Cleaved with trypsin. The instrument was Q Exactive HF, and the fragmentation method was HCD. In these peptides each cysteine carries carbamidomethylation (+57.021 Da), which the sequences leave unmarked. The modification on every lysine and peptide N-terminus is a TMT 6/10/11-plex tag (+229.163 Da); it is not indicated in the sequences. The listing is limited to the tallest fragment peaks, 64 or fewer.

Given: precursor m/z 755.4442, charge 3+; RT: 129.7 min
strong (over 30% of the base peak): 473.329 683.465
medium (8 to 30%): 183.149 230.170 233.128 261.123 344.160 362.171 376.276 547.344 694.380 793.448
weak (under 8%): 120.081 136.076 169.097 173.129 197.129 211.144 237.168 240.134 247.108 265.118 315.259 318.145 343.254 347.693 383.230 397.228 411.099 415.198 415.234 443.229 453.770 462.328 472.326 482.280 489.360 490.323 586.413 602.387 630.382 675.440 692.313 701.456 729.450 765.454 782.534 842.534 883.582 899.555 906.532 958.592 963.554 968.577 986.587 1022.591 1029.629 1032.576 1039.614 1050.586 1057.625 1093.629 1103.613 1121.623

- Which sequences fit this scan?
  LFGM[+15.9949]VLGSAPYTVPLPK
Probability: 99%

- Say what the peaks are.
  [(376.276, "y1"), (473.329, "y2"), (237.168, "y2 2+"), (586.413, "y3"), (683.465, "y4"), (782.534, "y5"), (883.582, "y6"), (343.254, "b1"), (490.323, "b2"), (547.344, "b3"), (694.380, "b4"), (793.448, "b5"), (906.532, "b6"), (963.554, "b7"), (1050.586, "b8"), (1121.623, "b9"), (630.382, "b4-CH4SO"), (729.450, "b5-CH4SO"), (842.534, "b6-CH4SO"), (899.555, "b7-CH4SO"), (986.587, "b8-CH4SO"), (1032.576, "b8-H2O"), (1057.625, "b9-CH4SO"), (1103.613, "b9-H2O"), (315.259, "a1"), (462.328, "a2"), (765.454, "a5"), (1022.591, "a8"), (1093.629, "a9"), (169.097, "int(AP)"), (183.149, "int(PL-CO)"), (197.129, "int(VP)"), (211.144, "int(PL)"), (233.128, "int(PY-CO)"), (247.108, "int(YT-H2O)"), (261.123, "int(PY)"), (265.118, "int(YT)"), (344.160, "int(PYT-H2O)"), (362.171, "int(PYT)"), (120.081, "immonium F"), (136.076, "immonium Y"), (230.170, "cleaved tag")]

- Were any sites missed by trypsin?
  No site was missed.

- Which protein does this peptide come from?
  MICOS complex subunit Mic60 (Immt, Q8CAQ8), residues 85 to 101.

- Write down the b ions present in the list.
  b1, b2, b3, b4, b5, b6, b7, b8 and b9.